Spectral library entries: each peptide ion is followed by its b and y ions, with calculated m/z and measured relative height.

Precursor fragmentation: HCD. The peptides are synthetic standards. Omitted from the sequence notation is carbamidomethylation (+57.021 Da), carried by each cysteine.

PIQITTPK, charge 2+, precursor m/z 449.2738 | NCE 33
* 147.1128(12%) = y1
* 211.1441(39%) = b2
* 244.1656(73%) = y2
* 339.2027(36%) = b3
* 344.2054(1%) = y6++
* 345.2133(19%) = y3
* 400.7475(1%) = y7++
* 446.2609(21%) = y4
* 452.2867(5%) = b4
* 553.3344(2%) = b5
* 559.3450(30%) = y5
* 654.3821(1%) = b6
* 687.4036(100%) = y6
* 800.4876(42%) = y7

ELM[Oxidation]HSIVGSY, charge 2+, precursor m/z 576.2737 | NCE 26
* 182.0812(100%) = y1
* 243.1339(1%) = b2
* 269.1132(42%) = y2
* 326.1347(30%) = y3
* 364.1758(2%) = b6++
* 390.1693(1%) = b3
* 413.7100(3%) = b7++
* 425.2031(12%) = y4
* 442.2207(3%) = b8++
* 485.7368(5%) = b9++
* 527.2283(4%) = b4
* 538.2871(1%) = y5
* 614.2603(13%) = b5
* 727.3444(29%) = b6
* 826.4128(62%) = b7
* 883.4342(25%) = b8
* 909.4135(4%) = y8
* 970.4662(22%) = b9

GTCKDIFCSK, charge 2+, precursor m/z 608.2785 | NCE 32
* 147.1128(31%) = y1
* 159.0764(14%) = b2
* 234.1448(57%) = y2
* 319.1071(8%) = b3
* 394.1755(59%) = y3
* 447.2020(4%) = b4
* 449.2286(8%) = y7++
* 529.2439(81%) = y8++
* 541.2439(60%) = y4
* 562.2290(20%) = b5
* 654.3279(43%) = y5
* 675.3130(17%) = b6
* 769.3549(100%) = y6
* 822.3815(15%) = b7
* 897.4499(57%) = y7
* 982.4121(6%) = b8
* 1057.4805(28%) = y8
* 1069.4441(4%) = b9

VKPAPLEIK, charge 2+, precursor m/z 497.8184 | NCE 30
* 147.1128(4%) = y1
* 228.1707(18%) = b2
* 260.1969(5%) = y2
* 300.1918(1%) = y5++
* 384.2367(20%) = y7++
* 389.2395(1%) = y3
* 448.2842(6%) = y8++
* 599.3763(22%) = y5
* 670.4134(4%) = y6
* 767.4662(100%) = y7

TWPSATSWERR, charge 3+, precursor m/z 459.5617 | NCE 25
* 175.1190(1%) = y1
* 288.1343(12%) = b2
* 331.2201(2%) = y2
* 453.2330(1%) = y7++
* 496.7491(3%) = y8++
* 545.2755(100%) = y9++
* 638.3151(1%) = y10++
* 733.3740(1%) = y5

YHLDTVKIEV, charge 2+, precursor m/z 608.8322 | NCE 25
* 118.0863(2%) = y1
* 247.1288(8%) = y2
* 301.1295(100%) = b2
* 360.2129(6%) = y3
* 414.2136(26%) = b3
* 429.2294(6%) = b7++
* 485.7715(15%) = b8++
* 488.3079(11%) = y4
* 527.3006(40%) = y9++
* 529.2405(7%) = b4
* 550.2928(37%) = b9++
* 587.3763(3%) = y5
* 630.2882(4%) = b5
* 688.4240(7%) = y6
* 729.3566(23%) = b6
* 803.4509(22%) = y7
* 857.4516(13%) = b7
* 916.5350(51%) = y8
* 970.5356(13%) = b8
* 1099.5782(2%) = b9

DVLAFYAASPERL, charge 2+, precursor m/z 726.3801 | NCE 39
* 132.1019(3%) = y1
* 215.1026(100%) = b2
* 288.2030(16%) = y2
* 328.1867(68%) = b3
* 399.2238(28%) = b4
* 417.2456(1%) = y3
* 514.2984(26%) = y4
* 546.2922(3%) = b5
* 601.3304(30%) = y5
* 672.3675(35%) = y6
* 743.4046(52%) = y7
* 906.4680(56%) = y8
* 1035.5145(2%) = b10
* 1053.5364(38%) = y9
* 1124.5735(31%) = y10
* 1237.6576(7%) = y11

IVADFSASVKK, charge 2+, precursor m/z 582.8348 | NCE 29
* 147.1128(3%) = y1
* 213.1598(33%) = b2
* 275.2078(4%) = y2
* 284.1969(4%) = b3
* 374.2762(2%) = y3
* 383.7265(2%) = y7++
* 399.2238(4%) = b4
* 441.2400(2%) = y8++
* 461.3082(3%) = y4
* 476.7585(12%) = y9++
* 526.2928(12%) = y10++
* 532.3453(3%) = y5
* 619.3774(9%) = y6
* 766.4457(14%) = y7
* 791.3934(1%) = b8
* 881.4727(20%) = y8
* 952.5098(100%) = y9
* 1051.5782(12%) = y10

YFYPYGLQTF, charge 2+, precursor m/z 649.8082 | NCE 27
* 166.0863(100%) = y1
* 267.1339(26%) = y2
* 311.1390(26%) = b2
* 825.4141(21%) = y7
* 1032.4825(10%) = b8
* 1133.5303(19%) = b9